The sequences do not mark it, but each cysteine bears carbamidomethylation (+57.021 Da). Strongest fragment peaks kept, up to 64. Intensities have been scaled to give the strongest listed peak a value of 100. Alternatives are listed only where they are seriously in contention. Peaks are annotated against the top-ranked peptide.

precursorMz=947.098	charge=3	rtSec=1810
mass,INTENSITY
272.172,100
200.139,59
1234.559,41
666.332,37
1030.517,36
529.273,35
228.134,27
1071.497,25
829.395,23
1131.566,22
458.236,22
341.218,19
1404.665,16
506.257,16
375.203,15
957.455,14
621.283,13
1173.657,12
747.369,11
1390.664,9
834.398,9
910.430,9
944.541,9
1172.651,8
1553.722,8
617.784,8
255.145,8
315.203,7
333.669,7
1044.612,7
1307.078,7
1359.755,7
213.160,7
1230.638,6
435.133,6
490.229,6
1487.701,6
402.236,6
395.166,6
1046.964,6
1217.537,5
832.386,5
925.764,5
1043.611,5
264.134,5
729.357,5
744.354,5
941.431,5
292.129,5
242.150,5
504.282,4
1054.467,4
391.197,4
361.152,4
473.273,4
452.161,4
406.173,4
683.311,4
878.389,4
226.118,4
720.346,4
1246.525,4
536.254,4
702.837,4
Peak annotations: {"200.139": "a2", "228.134": "b2", "255.145": "y2-NH3", "264.134": "internal QY-CO", "272.172": "y2", "292.129": "internal QY", "333.669": "y6++", "375.203": "b3", "391.197": "internal FDK", "395.166": "internal HAGE", "406.173": "internal YNQ", "458.236": "y4", "490.229": "b4", "504.282": "internal LFDK", "529.273": "y5", "536.254": "y9++", "617.784": "y10++", "666.332": "y6", "702.837": "y12++", "729.357": "b6-H2O", "747.369": "b6", "829.395": "y7", "910.430": "b7", "925.764": "prec-CH4SO+++", "941.431": "prec-NH3+++", "957.455": "y8", "1046.964": "y17++", "1054.467": "y9-NH3", "1071.497": "y9", "1217.537": "y10-NH3", "1234.559": "y10", "1404.665": "y12", "1487.701": "y13-CH4SO"}
Proposed peptide: NLFDKEYYSQM[+15.9949]GIYNQYHAGEPR
How sure: very high, 99%
Molecular formula: C127H179N33O40S
Theoretical neutral mass: 2838.2708 Da
Share of listed intensity explained: 67%
Bonds covered: 14 of 22
Protein match: TonB-dependent iron-siderophore receptor (VSAL_I0137, B6EP95)
Residues: 689-711
Species: Aliivibrio salmonicida
Measured neutral mass: 2838.272 Da

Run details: Species of origin: Aliivibrio salmonicida LFI1238. Sample details: strain: LFI1238; medium: minimal medium with 1% beta-chitin as sole carbon source; time: mid-exponential phase. Protease for the digest: trypsin. Run on Q Exactive, fragmented with HCD.